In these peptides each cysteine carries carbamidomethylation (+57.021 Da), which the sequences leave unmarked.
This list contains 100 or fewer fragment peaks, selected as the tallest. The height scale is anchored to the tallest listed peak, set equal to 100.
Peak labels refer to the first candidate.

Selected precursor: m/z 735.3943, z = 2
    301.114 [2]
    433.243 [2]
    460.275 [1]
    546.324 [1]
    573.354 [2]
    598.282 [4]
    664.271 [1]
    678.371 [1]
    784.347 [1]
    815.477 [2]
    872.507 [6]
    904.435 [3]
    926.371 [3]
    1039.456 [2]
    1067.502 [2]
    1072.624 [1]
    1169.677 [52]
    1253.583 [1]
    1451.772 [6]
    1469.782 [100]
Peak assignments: 460.28 y4; 573.35 y5 +L; 872.51 y8 +GEL; 1072.62 y9 +K[+72.0211]; 1169.68 y10 +P; 678.37 y12++ +GE; 301.11 b4; 598.28 b6 +PK[+72.0211]; 784.35 b8 +GE; 1469.78 p
Assignment: GGGEPK[+72.0211]GELLEAIK [fairly high]
Modifications: lactylation on K6
Monoisotopic mass: 1468.7773 Da
Precursor mass error: -2.2 ppm
Bond coverage: 7 of 13
Protein: Superoxide dismutase [Mn], mitochondrial (Sod2, P09671)
Organism: Mus musculus
Precursor neutral mass: 1468.774 Da
Order not fixed by the main ion series: G3-E4, G7-E8, E11-K14

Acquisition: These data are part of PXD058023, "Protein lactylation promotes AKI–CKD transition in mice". The sample material stems from Mus musculus. Experimental condition: material: kidney. The protein sample was treated with trypsin for digestion. Acquisition instrument: timsTOF Pro. Fragment peaks have been charge-reduced to 1+ wherever their charge could be determined.